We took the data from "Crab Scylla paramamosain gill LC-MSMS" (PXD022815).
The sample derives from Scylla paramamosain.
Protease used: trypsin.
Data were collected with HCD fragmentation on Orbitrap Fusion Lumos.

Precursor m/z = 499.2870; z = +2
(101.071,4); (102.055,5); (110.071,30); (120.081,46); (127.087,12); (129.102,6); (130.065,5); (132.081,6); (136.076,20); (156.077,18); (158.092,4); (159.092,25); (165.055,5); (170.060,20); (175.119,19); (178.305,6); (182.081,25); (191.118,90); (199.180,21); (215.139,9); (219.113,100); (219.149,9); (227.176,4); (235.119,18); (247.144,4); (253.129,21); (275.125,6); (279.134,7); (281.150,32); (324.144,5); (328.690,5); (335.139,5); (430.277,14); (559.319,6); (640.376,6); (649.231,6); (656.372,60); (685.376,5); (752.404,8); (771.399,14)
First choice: LIDPEGVVR [confident, 99%]
Modifications: none
Elemental formula: C44H76N12O14
Calculated mass: 996.5604 Da
Share of listed intensity explained: 21%
Bonds covered: 5 of 8
Termini: one end was not made by the enzyme
Stretches of unproven order: G6-V8
Annotation: immonium E at 102.055; y1-NH3 at 158.092; y1 at 175.119; a2 at 199.180; b2 at 227.176; y6++ at 328.690; y4 at 430.277; y5 at 559.319; y6 at 656.372; y7 at 771.399